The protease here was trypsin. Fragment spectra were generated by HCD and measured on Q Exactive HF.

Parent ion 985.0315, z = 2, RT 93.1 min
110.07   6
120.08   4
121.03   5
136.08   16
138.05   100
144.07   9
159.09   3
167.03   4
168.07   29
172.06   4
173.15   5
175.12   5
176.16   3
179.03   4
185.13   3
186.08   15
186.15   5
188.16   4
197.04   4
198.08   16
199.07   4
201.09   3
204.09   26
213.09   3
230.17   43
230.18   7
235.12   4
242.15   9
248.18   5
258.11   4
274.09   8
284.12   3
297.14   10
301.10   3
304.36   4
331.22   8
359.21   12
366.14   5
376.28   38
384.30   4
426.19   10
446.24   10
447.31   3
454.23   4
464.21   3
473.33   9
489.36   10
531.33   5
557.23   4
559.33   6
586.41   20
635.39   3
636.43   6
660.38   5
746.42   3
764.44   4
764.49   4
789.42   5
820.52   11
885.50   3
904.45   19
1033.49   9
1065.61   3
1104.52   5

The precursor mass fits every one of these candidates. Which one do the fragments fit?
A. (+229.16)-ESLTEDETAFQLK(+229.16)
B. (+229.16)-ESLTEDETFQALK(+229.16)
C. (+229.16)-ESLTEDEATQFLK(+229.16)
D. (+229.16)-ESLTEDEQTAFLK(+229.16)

Final answer: C, (+229.16)-ESLTEDEATQFLK(+229.16). Matched b and y ions: 11 for A, 10 for B, 13 for C and 11 for D.

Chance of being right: 99%
Fragment annotation: 376.28 [y1] | 489.36 [y2] | 636.43 [y3] | 764.49 [y4] | 1065.61 [y7] | 359.21 [b1] | 446.24 [b2] | 559.33 [b3] | 660.38 [b4] | 789.42 [b5] | 904.45 [b6] | 1033.49 [b7] | 1104.52 [b8] | 331.22 [a1] | 531.33 [a3] | 120.08 [imm(F)] | 230.17 [whole tag]